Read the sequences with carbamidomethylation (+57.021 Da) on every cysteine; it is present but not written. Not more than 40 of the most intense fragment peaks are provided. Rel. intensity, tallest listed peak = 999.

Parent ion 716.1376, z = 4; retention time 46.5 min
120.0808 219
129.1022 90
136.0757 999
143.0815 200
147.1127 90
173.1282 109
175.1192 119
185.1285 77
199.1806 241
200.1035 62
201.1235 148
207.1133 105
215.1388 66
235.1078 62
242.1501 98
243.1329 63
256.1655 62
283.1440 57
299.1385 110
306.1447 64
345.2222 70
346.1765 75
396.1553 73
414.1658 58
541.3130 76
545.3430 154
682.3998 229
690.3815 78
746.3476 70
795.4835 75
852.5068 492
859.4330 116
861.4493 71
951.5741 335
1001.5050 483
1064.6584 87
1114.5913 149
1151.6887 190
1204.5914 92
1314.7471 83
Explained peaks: {"175.1192": "y1 +R", "345.2222": "y3 +GL", "545.3430": "y5 +SL", "682.3998": "y6 +H", "795.4835": "y7 +L", "852.5068": "y8 +G", "951.5741": "y9 +V", "1064.6584": "y10 +I", "1151.6887": "y11 +S", "1314.7471": "y12 +Y", "143.0815": "b2 +AA", "256.1655": "b3 +L", "541.3130": "b5 +ER", "1001.5050": "b9", "1114.5913": "b10 +L", "173.1282": "int. SI-28", "185.1285": "int. AL", "200.1035": "int. QA", "201.1235": "int. SI", "207.1133": "int. AY-28", "215.1388": "int. LE-28", "235.1078": "int. AY", "242.1501": "int. LQ", "243.1329": "int. LE", "306.1447": "int. AAY", "346.1765": "int. PFT", "396.1553": "int. YYS-18", "414.1658": "int. YYS", "120.0808": "imm(F)", "136.0757": "imm(Y)"}
Putative IDs:
  AALERPFTDLQAAYYSIVGLHSLGLR	0.99
Modifications: none | Theoretical neutral mass: 2860.5236 Da | Error: -0.8 ppm | Backbone bonds with an ion: 15 of 25 | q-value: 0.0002 | Observed mass: 2860.521 Da

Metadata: The sample comes from Gallus gallus. Sample conditions: material: enrichment culture cell pellet from caecal digesta; treatment: 13C-labelled myo-inositol, 1 mM; dose: 1 mM; time: 8 hour incubation; medium: anaerobic minimal medium, 39 °C. The protein sample was treated with trypsin for digestion. These are HCD spectra acquired on Q Exactive HF.